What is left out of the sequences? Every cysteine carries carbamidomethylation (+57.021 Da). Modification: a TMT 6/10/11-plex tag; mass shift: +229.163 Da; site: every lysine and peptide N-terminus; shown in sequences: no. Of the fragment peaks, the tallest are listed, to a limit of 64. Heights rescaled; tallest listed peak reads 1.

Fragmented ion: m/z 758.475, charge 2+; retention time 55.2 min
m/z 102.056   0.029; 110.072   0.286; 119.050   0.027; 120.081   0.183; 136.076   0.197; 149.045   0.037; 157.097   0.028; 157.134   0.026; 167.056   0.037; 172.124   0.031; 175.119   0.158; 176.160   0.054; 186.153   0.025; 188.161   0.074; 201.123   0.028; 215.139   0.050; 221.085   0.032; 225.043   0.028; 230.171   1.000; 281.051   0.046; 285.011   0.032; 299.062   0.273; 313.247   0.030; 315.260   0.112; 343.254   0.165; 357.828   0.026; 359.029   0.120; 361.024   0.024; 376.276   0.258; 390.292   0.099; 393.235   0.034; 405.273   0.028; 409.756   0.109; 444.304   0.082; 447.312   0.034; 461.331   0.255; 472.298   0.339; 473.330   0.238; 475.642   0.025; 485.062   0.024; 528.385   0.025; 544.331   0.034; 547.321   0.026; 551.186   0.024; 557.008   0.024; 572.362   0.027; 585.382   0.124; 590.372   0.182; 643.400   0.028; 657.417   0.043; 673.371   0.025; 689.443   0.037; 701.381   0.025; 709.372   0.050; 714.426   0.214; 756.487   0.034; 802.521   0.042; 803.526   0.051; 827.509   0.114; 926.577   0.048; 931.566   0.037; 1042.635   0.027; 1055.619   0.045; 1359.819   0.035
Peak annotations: no assignments
What it could be: none found
Measured neutral mass: 1514.935 Da

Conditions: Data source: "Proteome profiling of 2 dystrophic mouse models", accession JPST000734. The specimen is from Mus musculus. Recorded for this sample: strain: C57BL/6 background; material: tibialis anterior muscle; health: mixed: healthy and Duchenne muscular dystrophy models; time: 16 weeks of age; multiplexed genotypes: wild type, mdx, mdx52 (3 mice each); fraction: IEF fraction 69. Protease for the digest: trypsin. Tandem mass spectra were obtained on Q Exactive by means of HCD fragmentation.